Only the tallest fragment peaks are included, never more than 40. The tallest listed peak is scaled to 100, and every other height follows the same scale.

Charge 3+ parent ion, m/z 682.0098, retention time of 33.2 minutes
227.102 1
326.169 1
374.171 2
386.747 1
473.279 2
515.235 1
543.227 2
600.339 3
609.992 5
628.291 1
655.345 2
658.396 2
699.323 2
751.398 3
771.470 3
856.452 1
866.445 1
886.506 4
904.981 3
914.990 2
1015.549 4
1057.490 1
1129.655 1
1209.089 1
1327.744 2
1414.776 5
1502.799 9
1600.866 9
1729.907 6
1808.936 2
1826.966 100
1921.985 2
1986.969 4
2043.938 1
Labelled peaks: 473.279: y4, 658.396: y5, 771.470: y6, 886.506: y7, 1015.549: y8, 600.339: y10 2+, 1327.744: y11, 1414.776: y12, 751.398: y13 2+, 1600.866: y14, 1729.907: y15, 1826.966: y16, 1986.969: y17, 543.227: b5, 856.452: y15-H2O 2+, 1808.936: y16-H2O, 904.981: y16-H2O 2+, 227.102: int PE, 326.169: int PEV, 628.291: int PEVSSQ
Best hit: GC[Carbamidomethyl]PEVSSQALEDLK[Carbamidomethyl]VQAR, 90%
Molecular formula: C84H142N26O31S; Error: +1.0 ppm; Intensity explained: 84%; Backbone bonds with an ion: 13 of 17; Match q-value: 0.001; From protein: Thrombospondin type 3 repeat-containing protein (SAMN05444388_109118, A0A1M5S404); Residues: 354-371; Precursor neutral mass: 2043.008 Da; Residues whose order the peaks leave open: A9-L10, V15-R18

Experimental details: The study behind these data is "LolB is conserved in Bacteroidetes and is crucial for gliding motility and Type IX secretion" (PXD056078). The sample under study is from Flavobacterium johnsoniae. The digestion used trypsin. The mass spectrometer used for acquisition was timsTOF Pro.